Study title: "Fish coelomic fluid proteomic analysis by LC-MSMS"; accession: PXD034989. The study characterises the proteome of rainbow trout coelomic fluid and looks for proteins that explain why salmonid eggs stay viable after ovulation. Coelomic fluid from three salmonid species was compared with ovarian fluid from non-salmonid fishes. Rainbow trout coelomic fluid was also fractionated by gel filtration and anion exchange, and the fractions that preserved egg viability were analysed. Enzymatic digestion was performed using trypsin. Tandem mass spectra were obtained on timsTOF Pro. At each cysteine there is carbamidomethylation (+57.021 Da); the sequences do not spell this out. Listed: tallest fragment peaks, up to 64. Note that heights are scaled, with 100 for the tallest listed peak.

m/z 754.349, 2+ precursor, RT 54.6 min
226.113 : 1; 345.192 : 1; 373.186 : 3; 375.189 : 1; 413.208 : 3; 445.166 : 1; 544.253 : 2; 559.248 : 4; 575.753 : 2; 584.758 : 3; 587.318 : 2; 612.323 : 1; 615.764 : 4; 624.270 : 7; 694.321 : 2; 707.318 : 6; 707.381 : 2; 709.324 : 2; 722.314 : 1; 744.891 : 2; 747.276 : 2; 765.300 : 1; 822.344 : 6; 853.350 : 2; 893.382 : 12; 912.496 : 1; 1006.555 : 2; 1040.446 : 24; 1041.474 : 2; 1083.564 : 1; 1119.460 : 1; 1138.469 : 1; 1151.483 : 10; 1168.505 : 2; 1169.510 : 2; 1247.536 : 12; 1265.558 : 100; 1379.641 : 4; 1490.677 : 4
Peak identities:
413.208 → y3 +HEK
544.253 → y4 +M
707.318 → y5 +Y
822.344 → y6 +D
893.382 → y7 +A
1040.446 → y8 +F
1168.505 → y9 +Q
584.758 → y9²⁺
1265.558 → y10 +P
1151.483 → y9-NH3
575.753 → y9-H2O²⁺
1247.536 → y10-H2O
624.270 → y10-H2O²⁺
373.186 → int. PQF
559.248 → int. PQFAD
722.314 → int. PQFADY
Assignment: ELPQFADYMHEK [secure, 99%]
Mods: none | Chemical formula: C68H98N16O21S | Backbone bonds with an ion: 8 of 11 | Neutral mass: 1506.683 Da